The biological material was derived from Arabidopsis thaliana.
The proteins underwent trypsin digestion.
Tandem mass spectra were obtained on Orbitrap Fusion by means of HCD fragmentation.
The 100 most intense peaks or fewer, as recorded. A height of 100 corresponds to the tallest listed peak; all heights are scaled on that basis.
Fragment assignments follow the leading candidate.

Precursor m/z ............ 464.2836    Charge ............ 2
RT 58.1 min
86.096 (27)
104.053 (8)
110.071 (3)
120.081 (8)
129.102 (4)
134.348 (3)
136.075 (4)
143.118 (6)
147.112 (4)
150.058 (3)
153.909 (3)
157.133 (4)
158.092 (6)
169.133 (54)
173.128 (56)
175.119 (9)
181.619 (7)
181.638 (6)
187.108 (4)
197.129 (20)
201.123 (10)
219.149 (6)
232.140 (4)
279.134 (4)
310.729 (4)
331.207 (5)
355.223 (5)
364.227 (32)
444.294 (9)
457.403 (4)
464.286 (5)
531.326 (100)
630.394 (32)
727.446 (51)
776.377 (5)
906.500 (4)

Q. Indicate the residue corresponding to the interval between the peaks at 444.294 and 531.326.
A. The gap is 87.032, which matches serine (S), residue mass 87.032.

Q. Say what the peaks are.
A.
86.096,imm. L/I
158.092,y_1-NH3
169.133,int(PV-CO)
173.128,a_2
175.119,y_1
187.108,int(VS)
197.129,int(PV)
201.123,b_2
232.140,y_2
331.207,y_3
355.223,y_7-H2O++
364.227,y_7++
444.294,y_4
464.286,p++
531.326,y_5
630.394,y_6
727.446,y_7

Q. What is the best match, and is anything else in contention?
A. SIPVSLVGR [99%]

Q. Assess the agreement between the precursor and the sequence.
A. Against the calculated m/z of 464.2847, the error is -2.4 ppm.